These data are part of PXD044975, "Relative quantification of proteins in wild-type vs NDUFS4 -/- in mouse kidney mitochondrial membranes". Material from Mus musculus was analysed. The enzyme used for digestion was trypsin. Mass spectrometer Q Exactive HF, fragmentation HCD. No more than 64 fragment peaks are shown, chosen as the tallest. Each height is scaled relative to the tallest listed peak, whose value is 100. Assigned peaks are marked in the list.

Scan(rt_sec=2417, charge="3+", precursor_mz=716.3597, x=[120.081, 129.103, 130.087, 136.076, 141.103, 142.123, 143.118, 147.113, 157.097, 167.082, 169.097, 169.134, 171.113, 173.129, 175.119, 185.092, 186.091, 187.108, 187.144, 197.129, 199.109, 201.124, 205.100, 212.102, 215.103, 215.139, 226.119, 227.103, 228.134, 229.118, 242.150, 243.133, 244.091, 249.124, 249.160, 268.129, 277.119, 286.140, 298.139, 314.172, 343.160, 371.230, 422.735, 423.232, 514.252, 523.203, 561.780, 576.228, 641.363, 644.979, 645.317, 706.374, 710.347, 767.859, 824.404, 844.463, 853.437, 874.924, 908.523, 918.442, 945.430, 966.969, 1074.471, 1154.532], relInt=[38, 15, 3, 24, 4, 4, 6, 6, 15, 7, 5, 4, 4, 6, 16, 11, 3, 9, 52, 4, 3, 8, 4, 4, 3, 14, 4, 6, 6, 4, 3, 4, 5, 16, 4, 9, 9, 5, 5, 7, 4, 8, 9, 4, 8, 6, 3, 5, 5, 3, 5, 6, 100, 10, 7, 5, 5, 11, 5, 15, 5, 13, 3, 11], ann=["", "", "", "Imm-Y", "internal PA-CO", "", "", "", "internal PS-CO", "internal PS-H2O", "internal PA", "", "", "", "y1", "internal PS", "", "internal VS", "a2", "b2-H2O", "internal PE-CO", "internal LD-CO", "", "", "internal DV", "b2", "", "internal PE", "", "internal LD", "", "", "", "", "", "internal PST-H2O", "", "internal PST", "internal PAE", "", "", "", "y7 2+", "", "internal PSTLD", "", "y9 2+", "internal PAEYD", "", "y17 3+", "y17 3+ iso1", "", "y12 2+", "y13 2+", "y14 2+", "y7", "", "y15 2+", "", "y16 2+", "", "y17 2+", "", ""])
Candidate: TLPSTLDPAEYDVSPETRR
Match confidence: 0.99
Modified residues: none; Molecular formula: C92H147N25O34; Monoisotopic mass: 2146.0542 Da; Error: +1.4 ppm; Explained intensity: 65%; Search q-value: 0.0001; Source protein: NADH dehydrogenase [ubiquinone] 1 beta subcomplex subunit 4 (Ndufb4, Q9CQC7)